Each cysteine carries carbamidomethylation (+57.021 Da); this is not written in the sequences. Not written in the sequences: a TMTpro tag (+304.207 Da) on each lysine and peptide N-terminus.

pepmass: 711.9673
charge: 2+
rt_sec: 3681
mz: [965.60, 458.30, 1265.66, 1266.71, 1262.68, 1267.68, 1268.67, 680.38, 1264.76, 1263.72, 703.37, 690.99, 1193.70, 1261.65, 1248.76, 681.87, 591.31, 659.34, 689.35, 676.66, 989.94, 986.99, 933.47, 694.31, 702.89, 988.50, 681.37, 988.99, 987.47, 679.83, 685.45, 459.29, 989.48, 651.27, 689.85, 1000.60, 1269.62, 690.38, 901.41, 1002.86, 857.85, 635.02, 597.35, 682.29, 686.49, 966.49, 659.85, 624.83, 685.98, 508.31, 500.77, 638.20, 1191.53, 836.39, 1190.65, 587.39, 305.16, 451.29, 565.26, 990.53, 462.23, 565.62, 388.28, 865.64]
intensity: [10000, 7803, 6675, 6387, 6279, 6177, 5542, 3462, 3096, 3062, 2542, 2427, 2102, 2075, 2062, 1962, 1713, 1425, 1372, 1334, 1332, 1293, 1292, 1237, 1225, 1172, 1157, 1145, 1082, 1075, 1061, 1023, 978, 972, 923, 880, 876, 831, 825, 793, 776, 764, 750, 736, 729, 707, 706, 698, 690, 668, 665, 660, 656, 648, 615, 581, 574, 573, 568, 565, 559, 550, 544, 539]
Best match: KLDLAVR (80%) or another sequence or form (20%)
Neutral mass: 1421.920 Da
Ions assigned:
- 458.30: y4
- 965.60: b3
- 1248.76: b6
- 702.89: precursor-H2O++
- 459.29: y4 M+1
- 966.49: b3 M+1

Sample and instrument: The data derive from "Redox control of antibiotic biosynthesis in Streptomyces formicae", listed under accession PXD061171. Source species: Streptomyces formicae. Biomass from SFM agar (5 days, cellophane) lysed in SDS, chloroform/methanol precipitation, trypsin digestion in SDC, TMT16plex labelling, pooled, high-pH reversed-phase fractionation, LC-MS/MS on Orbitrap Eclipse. Experimental condition: material: whole-cell biomass; medium: SFM agar; time: 5 days growth. Protein digestion was performed with trypsin. Fragmentation: CID; instrument: Orbitrap Eclipse. MS2 resolution: low (0.5 m/z tolerance).